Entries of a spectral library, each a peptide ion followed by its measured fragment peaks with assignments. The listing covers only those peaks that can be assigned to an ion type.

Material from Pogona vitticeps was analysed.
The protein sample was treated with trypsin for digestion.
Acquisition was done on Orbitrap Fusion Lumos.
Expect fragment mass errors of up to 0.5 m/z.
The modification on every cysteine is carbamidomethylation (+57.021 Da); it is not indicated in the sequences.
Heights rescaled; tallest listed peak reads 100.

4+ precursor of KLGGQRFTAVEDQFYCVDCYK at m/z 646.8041
BEGIN PEAKS
470.3 <30%> y(3)
480.5 <23%> b(9) 2+
585.4 <48%> y(4)
594.6 <35%> b(11) 2+
652.0 <83%> b(12) 2+
684.4 <53%> y(5)
690.5 <24%> y(10)-H2O 2+
716.1 <87%> b(13) 2+
789.6 <34%> b(14) 2+
844.4 <100%> y(6)
1007.4 <49%> y(7)
1302.7 <22%> b(12)
END PEAKS
How sure: firm, 99%

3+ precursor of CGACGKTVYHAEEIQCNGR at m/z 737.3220
BEGIN PEAKS
218.1 <11%> b(2)
289.1 <22%> b(3)
449.3 <10%> b(4)
506.2 <17%> y(4) or b(5)
568.0 <35%> b(10) 2+
603.5 <28%> b(11) 2+
607.6 <33%> y(10) 2+
634.3 <36%> y(5)
641.4 <8%> y(16) 3+
665.1 <15%> y(17) 3+
667.8 <13%> b(12) 2+
684.3 <21%> y(18) 3+
689.0 <15%> y(11) 2+
707.4 <16%> a(7)
747.4 <34%> y(6)
789.1 <36%> y(13) 2+ or b(14) 2+
816.4 <10%> b(8)-H2O
834.5 <14%> b(8)
853.2 <25%> y(14) 2+ or b(15) 2+
872.7 <9%> y(15)-H2O 2+
876.5 <39%> y(7)
881.7 <45%> y(15) 2+
933.1 <13%> b(16) 2+
952.6 <13%> y(16)-H2O 2+
961.7 <56%> y(16) 2+
979.5 <9%> b(9)-H2O
987.5 <12%> y(8)-H2O
1005.5 <80%> y(8)
1025.7 <19%> y(18) 2+
1058.5 <7%> y(9)-H2O
1076.5 <100%> y(9)
1134.6 <7%> b(10)
1213.6 <29%> y(10)
1376.7 <15%> y(11)
END PEAKS
How sure: firm, 99%

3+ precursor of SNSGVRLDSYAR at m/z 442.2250
BEGIN PEAKS
174.1 <2%> a(2)
175.2 <5%> y(1)
185.1 <5%> b(2)-NH3
202.1 <8%> b(2)
246.1 <3%> y(2)
409.3 <4%> y(3)
445.2 <2%> b(5)
490.5 <18%> y(8) 2+
496.3 <17%> y(4)
519.0 <36%> y(9) 2+
553.5 <11%> y(10)-H2O 2+
562.5 <100%> y(10) 2+
619.5 <17%> y(11) 2+
724.4 <7%> y(6)
725.4 <3%> y(6) isotope
END PEAKS
How sure: firm, 99%